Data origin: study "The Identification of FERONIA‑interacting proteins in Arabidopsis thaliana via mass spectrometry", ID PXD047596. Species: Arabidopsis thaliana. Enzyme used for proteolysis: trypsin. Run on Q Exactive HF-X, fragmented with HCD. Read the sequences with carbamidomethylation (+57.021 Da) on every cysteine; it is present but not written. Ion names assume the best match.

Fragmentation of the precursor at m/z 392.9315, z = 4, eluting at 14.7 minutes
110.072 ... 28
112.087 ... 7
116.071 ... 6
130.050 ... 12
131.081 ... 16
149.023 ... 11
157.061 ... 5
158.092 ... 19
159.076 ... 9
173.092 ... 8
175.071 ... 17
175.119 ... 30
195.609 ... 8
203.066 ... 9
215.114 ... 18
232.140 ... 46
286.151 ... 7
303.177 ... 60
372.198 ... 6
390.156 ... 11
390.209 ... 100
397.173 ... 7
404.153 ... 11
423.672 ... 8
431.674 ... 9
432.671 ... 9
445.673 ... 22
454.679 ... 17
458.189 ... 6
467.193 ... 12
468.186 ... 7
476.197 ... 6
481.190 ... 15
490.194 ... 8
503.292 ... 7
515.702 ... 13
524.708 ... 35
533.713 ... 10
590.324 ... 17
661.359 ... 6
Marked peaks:
Imm-H	110.072
Imm-R-NH3	112.087
internal GT-CO	131.081
y1-NH3	158.092
internal GT	159.076
internal TA	173.092
a2	175.071
y1	175.119
y4(2+)	195.609
b2	203.066
y2-NH3	215.114
y2	232.140
y3-NH3	286.151
y3	303.177
y4-H2O	372.198
y4	390.209
b8(2+)	404.153
b9-H2O(2+)	445.673
b9(2+)	454.679
b10-H2O(2+)	481.190
b10(2+)	490.194
y5	503.292
b11-H2O(2+)	524.708
b11(2+)	533.713
y6	590.324
y7	661.359
Best match: DSDGHGTHTASISAGR, 99%
Elemental formula: C61H97N23O26 | Monoisotopic mass: 1567.6975 Da | Intensity explained: 81% | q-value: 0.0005 | Precursor neutral mass: 1567.697 Da | Order taken from the database: D1-S2, D3-H8